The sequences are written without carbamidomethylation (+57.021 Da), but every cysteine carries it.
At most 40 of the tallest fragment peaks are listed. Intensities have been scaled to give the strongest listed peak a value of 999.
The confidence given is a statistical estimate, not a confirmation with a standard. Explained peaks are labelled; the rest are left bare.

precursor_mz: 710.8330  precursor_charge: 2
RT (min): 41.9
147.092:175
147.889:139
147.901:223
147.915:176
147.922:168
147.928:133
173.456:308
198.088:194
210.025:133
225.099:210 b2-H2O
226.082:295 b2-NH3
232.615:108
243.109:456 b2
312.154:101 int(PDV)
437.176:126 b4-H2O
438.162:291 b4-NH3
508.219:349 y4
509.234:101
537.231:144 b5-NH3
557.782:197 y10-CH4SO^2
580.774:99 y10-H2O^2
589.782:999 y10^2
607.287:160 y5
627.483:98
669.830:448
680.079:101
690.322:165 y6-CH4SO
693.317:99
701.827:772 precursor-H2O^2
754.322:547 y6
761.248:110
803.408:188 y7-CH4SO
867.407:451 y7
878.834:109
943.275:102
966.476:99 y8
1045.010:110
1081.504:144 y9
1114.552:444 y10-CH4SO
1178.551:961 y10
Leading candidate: QNPDVIM[Oxidation]VGEM[Oxidation]R
Confidence: 99%
Chemical formula: C57H97N17O21S2; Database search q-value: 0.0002; Protein: Twitching mobility protein (pilT, A0A916NVR1); Residues: 196-207; Organism: Dehalococcoides mccartyi; Neutral mass: 1419.651 Da

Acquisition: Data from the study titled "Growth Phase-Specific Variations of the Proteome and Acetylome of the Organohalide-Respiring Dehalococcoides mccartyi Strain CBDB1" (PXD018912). In terms of species, the sample is from Dehalococcoides mccartyi CBDB1. Sample details: strain: CBDB1; material: cells; medium: carbonate-buffered synthetic medium with acetate, hydrogen and 1,2,3-trichlorobenzene. For digestion, trypsin was used.